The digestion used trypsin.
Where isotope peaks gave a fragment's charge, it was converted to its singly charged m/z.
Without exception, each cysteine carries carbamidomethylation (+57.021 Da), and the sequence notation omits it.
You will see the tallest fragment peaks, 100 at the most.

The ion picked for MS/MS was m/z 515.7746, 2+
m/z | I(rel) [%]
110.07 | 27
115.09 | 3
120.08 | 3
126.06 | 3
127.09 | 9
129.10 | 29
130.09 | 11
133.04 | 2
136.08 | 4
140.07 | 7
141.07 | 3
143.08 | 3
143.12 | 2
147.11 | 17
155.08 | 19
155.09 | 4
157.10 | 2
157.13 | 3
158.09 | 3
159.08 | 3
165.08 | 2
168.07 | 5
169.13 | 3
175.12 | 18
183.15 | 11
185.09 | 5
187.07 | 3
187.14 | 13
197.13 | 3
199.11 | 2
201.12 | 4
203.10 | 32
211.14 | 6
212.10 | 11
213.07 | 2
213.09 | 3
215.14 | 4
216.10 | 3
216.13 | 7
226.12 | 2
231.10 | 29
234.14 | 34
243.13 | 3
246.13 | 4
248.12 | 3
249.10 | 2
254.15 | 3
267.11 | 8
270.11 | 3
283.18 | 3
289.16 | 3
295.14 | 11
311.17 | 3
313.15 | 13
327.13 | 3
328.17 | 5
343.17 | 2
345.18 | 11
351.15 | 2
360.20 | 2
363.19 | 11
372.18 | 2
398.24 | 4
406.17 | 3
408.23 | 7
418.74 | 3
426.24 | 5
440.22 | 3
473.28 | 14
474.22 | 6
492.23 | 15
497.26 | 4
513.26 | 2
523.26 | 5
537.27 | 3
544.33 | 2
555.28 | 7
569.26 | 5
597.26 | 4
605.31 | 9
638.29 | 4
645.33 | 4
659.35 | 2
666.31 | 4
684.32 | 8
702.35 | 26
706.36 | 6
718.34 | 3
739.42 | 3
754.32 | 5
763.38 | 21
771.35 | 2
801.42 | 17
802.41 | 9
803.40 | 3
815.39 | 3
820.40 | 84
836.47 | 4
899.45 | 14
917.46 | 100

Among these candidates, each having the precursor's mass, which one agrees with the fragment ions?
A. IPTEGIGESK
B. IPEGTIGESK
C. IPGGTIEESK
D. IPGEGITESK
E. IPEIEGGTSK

Answer C: IPGGTIEESK.

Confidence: near certain
Peak annotations: 127.09 int. PG-CO | 129.10 y1-H2O+ | 130.09 y1-NH3+ | 141.07 int. GT-H2O | 147.11 y1+ | 155.08 int. PG | 159.08 int. GT | 183.15 a2+ | 187.14 int. TI-CO | 197.13 int. TI-H2O | 211.14 b2+ | 212.10 int. PGG | 215.14 int. TI | 216.10 int. GGT | 216.13 y2-H2O+ | 234.14 y2+ | 243.13 int. IE | 313.15 int. PGGT | 345.18 y3-H2O+ | 363.19 y3+ | 372.18 int. IEE | 398.24 a5+ | 408.23 b5-H2O+ | 426.24 b5+ | 474.22 y4-H2O+ | 492.23 y4+ | 555.28 int. PGGTIE | 605.31 y5+ | 706.36 y6+ | 763.38 y7+ | 820.40 y8+ | 899.45 y9-H2O+ | 917.46 y9+